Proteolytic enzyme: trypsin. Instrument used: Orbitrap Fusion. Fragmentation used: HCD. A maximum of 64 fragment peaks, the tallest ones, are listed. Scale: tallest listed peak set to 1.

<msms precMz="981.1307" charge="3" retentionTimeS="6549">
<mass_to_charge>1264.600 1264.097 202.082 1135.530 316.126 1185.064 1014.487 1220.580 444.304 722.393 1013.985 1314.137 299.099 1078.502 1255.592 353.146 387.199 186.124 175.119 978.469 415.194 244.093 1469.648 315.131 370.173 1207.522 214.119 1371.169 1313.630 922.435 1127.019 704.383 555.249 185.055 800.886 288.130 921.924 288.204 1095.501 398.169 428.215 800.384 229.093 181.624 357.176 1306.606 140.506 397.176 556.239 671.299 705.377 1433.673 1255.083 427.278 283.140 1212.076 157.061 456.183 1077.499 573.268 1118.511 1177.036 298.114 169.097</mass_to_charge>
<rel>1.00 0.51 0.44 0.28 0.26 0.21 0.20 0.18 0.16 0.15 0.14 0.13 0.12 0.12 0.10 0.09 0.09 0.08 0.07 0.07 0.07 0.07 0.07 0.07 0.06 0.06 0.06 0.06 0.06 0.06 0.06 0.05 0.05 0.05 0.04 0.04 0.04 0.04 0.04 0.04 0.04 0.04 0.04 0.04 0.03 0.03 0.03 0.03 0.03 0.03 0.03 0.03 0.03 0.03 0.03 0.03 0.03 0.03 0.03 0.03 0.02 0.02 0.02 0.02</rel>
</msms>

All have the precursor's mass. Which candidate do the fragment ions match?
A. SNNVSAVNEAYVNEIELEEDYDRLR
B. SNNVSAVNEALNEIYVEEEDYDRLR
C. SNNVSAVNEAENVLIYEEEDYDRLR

B, i.e. SNNVSAVNEALNEIYVEEEDYDRLR. Number of matched b and y ions: 17 for A, 19 for B and 17 for C.

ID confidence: near certain, 99%
Peak assignments:
175.119  y1+
288.204  y2+
444.304  y3+
722.393  y5+
1095.501  y8+
800.384  y12++
921.924  y14++
978.469  y15++
1013.985  y16++
1078.502  y17++
1135.530  y18++
1185.064  y19++
1220.580  y20++
1264.097  y21++
1313.630  y22++
202.082  b2+
316.126  b3+
415.194  b4+
573.268  b6+
427.278  y3-NH3+
704.383  y5-H2O+
705.377  y5-NH3+
1077.499  y8-H2O+
1207.522  y9-NH3+
1306.606  y10-NH3+
1469.648  y11-NH3+
1127.019  y18-NH3++
1212.076  y20-NH3++
1255.083  y21-H2O++
1255.592  y21-NH3++
185.055  b2-NH3+
298.114  b3-H2O+
299.099  b3-NH3+
397.176  b4-H2O+
398.169  b4-NH3+
555.249  b6-H2O+
556.239  b6-NH3+
288.130  a3+
387.199  a4+
186.124  internal NV-CO
214.119  internal NV
229.093  internal NN
244.093  internal NE
315.131  internal NEA
357.176  internal LNE
428.215  internal NEAL
800.886  y12++ M+1
1014.487  y16++ M+1
1264.600  y21++ M+1
1314.137  y22++ M+1